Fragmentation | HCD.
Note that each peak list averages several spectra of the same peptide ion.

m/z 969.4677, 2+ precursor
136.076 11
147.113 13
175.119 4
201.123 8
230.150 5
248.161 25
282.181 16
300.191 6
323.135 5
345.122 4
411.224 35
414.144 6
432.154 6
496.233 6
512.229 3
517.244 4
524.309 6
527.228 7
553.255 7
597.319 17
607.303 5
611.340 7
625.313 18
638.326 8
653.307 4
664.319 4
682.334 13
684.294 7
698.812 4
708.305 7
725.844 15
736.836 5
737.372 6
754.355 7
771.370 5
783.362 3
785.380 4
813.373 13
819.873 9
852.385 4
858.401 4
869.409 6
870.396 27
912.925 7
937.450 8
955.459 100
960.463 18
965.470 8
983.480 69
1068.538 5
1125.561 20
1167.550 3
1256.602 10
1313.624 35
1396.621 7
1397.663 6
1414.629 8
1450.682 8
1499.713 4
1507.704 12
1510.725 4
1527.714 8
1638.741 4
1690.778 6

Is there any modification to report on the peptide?
Yes, the following: carbamidomethylation on C13.

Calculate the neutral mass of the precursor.
With 1.00728 as the proton mass, (m/z − 1.00728) × 2 = 1936.921 Da.

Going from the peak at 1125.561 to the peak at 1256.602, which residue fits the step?
The interval measures 131.041 and matches methionine (M), residue mass 131.040.

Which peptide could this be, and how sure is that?
- ISVMGHGMGIPSC[+57.0215]SIYTK, 99%

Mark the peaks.
y1 +K	147.113
y2 +T	248.161
y3 +Y	411.224
y4 +I	524.309
y5 +S	611.340
y6 +C[+57.0215]	771.370
y7 +S	858.401
y8 +P	955.459
y9 +I	1068.538
y10 +G	1125.561
y11 +M	1256.602
y12 +G	1313.624
y13 +H	1450.682
y13(2+)	725.844
y14 +G	1507.704
y14(2+)	754.355
y15 +M	1638.741
y15(2+)	819.873
y16(2+) +V	869.409
y17(2+) +S	912.925
b2 +IS	201.123
b3 +V	300.191
b6 +MGH	625.313
b7 +G	682.334
b8 +M	813.373
b9 +G	870.396
b10 +I	983.480
b14	1414.629
b15 +I	1527.714
b16 +Y	1690.778
y2-H2O	230.150
y8-H2O	937.450
b3-H2O	282.181
b6-H2O	607.303
b9-H2O	852.385
b10-H2O	965.470
b14-H2O	1396.621
b14-H2O(2+)	698.812
a6	597.319
a8	785.380
a15	1499.713
parent-H2O(2+)	960.463
int(PSC[+57.0215])	345.122
int(PSC[+57.0215]S)	432.154
int(PSC[+57.0215]SIY)	708.305
Y immonium	136.076

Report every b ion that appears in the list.
b2, b3, b6, b7, b8, b9, b10, b14, b15 and b16.

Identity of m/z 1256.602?
At m/z 1256.602 the ion is y11, which denotes the last 11 residues (MGIPSCSIYTK), charge 1+.